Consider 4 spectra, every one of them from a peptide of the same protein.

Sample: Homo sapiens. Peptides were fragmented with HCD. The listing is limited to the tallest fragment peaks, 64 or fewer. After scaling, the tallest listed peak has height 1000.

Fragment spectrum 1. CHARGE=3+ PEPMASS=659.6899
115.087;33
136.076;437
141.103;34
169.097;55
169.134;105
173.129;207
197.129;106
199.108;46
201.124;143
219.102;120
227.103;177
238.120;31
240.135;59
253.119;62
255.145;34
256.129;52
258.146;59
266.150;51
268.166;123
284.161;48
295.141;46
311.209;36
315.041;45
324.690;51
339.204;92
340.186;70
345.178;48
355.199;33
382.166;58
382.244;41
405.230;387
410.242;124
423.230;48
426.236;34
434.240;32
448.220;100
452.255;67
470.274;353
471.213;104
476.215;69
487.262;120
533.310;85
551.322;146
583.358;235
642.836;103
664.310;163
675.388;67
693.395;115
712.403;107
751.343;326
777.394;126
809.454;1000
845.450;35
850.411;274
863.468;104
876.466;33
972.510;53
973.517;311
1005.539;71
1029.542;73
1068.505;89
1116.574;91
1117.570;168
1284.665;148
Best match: AAPVAPSVPASGYPELPTPR
Chance of being right: 0.99
Fragment ions: 470.274 -> y4+, 583.358 -> y5+, 712.403 -> y6+, 809.454 -> y7+, 405.230 -> y7++, 972.510 -> y8+, 1029.542 -> y9+, 1116.574 -> y10+, 1284.665 -> y12+, 642.836 -> y12++, 240.135 -> b3+, 339.204 -> b4+, 410.242 -> b5+, 693.395 -> b8+, 1005.539 -> b12+, 255.145 -> y2-NH3+, 675.388 -> b8-H2O+, 115.087 -> a2+, 311.209 -> a4+, 382.244 -> a5+, 141.103 -> int. AP-CO, 169.097 -> int. AP, 169.134 -> int. PV-CO, 197.129 -> int. PV, 199.108 -> int. PT, 227.103 -> int. PE, 238.120 -> int. APS-H2O, 256.129 -> int. APS, 266.150 -> int. PSV-H2O, 268.166 -> int. APV, 284.161 -> int. PSV, 340.186 -> int. PEL, 355.199 -> int. VAPS, 452.255 -> int. PVAPS, 476.215 -> int. PASGY, 551.322 -> int. PVAPSV, 136.076 -> imm(Y)

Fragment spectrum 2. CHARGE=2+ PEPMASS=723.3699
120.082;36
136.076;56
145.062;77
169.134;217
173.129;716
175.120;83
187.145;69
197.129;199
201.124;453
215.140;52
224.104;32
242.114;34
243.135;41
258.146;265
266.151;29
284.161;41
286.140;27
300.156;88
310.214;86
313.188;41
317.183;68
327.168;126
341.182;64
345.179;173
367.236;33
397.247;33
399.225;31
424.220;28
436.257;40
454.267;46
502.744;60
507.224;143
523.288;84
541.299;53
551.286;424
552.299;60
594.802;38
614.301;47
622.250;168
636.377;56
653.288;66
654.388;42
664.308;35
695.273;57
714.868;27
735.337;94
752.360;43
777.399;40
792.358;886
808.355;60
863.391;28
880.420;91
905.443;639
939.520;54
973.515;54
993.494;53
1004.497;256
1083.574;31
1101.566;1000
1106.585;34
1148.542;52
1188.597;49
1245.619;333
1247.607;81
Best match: SLGSPVLGLDTC[Carbamidomethyl]RA
Chance of being right: 0.90
Fragment ions: 507.224 -> y4+, 622.250 -> y5+, 735.337 -> y6+, 792.358 -> y7+, 905.443 -> y8+, 1004.497 -> y9+, 1101.566 -> y10+, 551.286 -> y10++, 1188.597 -> y11+, 594.802 -> y11++, 1245.619 -> y12+, 201.124 -> b2+, 258.146 -> b3+, 345.179 -> b4+, 541.299 -> b6+, 654.388 -> b7+, 939.520 -> b10+, 1083.574 -> y10-H2O+, 614.301 -> y12-H2O++, 327.168 -> b4-H2O+, 424.220 -> b5-H2O+, 523.288 -> b6-H2O+, 636.377 -> b7-H2O+, 173.129 -> a2+, 714.868 -> parent-NH3++, 145.062 -> int. GS, 169.134 -> int. PV-CO, 197.129 -> int. PV, 224.104 -> int. GSP-H2O, 242.114 -> int. GSP, 266.151 -> int. SPV-H2O, 284.161 -> int. SPV, 286.140 -> int. GLD, 341.182 -> int. GSPV

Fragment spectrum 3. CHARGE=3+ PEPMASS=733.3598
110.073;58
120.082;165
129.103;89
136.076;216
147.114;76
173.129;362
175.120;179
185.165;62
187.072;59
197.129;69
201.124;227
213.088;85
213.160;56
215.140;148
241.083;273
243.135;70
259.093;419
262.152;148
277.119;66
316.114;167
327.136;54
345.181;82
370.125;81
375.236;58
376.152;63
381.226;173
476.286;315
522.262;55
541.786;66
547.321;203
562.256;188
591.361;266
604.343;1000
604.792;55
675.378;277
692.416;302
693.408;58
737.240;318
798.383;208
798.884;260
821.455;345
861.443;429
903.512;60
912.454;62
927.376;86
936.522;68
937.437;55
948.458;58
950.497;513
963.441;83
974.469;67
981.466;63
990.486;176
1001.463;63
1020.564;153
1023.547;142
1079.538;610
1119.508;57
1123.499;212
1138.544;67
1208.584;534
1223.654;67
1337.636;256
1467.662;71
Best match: [Gln->pyro-Glu]-QLRPLTEEEEEEGAGATLSR
Chance of being right: 0.99
Fragment ions: 175.120 -> y1+, 262.152 -> y2+, 375.236 -> y3+, 476.286 -> y4+, 547.321 -> y5+, 604.343 -> y6+, 675.378 -> y7+, 861.443 -> y9+, 990.486 -> y10+, 381.226 -> b3+, 591.361 -> b5+, 692.416 -> b6+, 821.455 -> b7+, 950.497 -> b8+, 1079.538 -> b9+, 1208.584 -> b10+, 604.792 -> b10++, 1337.636 -> b11+, 197.129 -> a2+, 173.129 -> int. LS-CO, 187.072 -> int. EG, 201.124 -> int. LS, 215.140 -> int. LT, 241.083 -> int. EE-H2O, 259.093 -> int. EE, 316.114 -> int. EEG

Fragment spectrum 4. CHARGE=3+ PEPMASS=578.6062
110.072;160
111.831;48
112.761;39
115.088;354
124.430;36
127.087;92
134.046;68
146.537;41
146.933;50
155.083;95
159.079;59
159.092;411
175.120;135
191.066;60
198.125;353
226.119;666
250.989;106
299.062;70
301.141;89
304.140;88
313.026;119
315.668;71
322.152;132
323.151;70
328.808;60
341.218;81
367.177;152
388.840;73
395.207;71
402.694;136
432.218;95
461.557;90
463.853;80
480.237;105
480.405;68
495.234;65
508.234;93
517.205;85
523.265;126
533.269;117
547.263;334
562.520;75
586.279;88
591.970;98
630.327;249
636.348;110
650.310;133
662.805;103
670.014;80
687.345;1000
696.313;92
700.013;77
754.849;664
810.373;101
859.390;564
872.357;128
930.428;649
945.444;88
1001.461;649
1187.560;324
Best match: PQPSHWAAGDGPTQER
Chance of being right: 0.99
Fragment ions: 175.120 -> y1+, 432.218 -> y3+, 533.269 -> y4+, 630.327 -> y5+, 315.668 -> y5++, 687.345 -> y6+, 859.390 -> y8+, 930.428 -> y9+, 1001.461 -> y10+, 1187.560 -> y11+, 662.805 -> y12++, 754.849 -> y14++, 226.119 -> b2+, 547.263 -> b5+, 367.177 -> b6++, 402.694 -> b7++, 810.373 -> y15-NH3++, 198.125 -> a2+, 127.087 -> int. GP-CO, 155.083 -> int. GP, 304.140 -> int. PSH-H2O, 322.152 -> int. PSH, 508.234 -> int. PSHW, 650.310 -> int. PSHWAA, 110.072 -> imm(H), 159.092 -> imm(W)

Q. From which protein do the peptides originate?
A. Baculoviral IAP repeat-containing protein 7 (BIRC7, Q96CA5).

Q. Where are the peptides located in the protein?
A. PQPSHWAAGDGPTQER (14-29), SLGSPVLGLDTCRA (34-47), QLRPLTEEEEEEGAGATLSR (58-77), AAPVAPSVPASGYPELPTPR (186-205).

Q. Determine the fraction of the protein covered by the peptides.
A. 70 of 298 residues, which is 23%.